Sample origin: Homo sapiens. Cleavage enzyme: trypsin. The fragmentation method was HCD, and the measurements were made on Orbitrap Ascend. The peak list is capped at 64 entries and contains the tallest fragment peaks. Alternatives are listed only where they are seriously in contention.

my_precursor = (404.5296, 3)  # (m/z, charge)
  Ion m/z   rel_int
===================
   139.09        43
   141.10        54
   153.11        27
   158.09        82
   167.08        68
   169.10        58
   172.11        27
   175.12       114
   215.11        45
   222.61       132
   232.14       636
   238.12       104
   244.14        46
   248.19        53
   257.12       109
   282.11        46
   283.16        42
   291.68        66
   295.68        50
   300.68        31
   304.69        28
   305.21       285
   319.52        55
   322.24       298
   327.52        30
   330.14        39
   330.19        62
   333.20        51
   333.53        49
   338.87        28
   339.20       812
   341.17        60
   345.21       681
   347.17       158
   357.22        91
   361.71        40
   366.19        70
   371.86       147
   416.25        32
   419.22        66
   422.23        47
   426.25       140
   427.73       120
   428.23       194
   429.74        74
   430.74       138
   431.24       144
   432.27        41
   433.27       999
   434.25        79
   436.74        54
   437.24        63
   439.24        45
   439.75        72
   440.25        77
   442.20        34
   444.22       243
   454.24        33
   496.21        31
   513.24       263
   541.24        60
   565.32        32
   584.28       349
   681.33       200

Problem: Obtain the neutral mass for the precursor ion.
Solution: The neutral mass is 1210.567 Da, from (m/z − 1.00728) × 3.

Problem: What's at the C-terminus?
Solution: It is arginine (R).

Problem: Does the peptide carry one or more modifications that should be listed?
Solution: Yes, it carries a TMTpro tag on the N-terminus and phosphorylation on S4.

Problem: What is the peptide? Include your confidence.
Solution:
1) [TMTpro]-QPAS[Phospho]PDGR | high, 99%

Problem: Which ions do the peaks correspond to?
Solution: 175.12 -> y_1; 232.14 -> y_2; 347.17 -> y_3; 444.22 -> y_4; 222.61 -> y_4++; 433.27 -> b_1; 158.09 -> y_1-NH3; 215.11 -> y_2-NH3; 330.14 -> y_3-NH3; 513.24 -> y_5-H3PO4; 257.12 -> y_5-H3PO4++; 584.28 -> y_6-H3PO4; 681.33 -> y_7-H3PO4; 341.17 -> y_7-H3PO4++; 141.10 -> internal PA-CO; 169.10 -> internal PA; 305.21 -> tag ion

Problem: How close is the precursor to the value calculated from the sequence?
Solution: Calculation gives m/z 404.5295, hence an error of +0.1 ppm.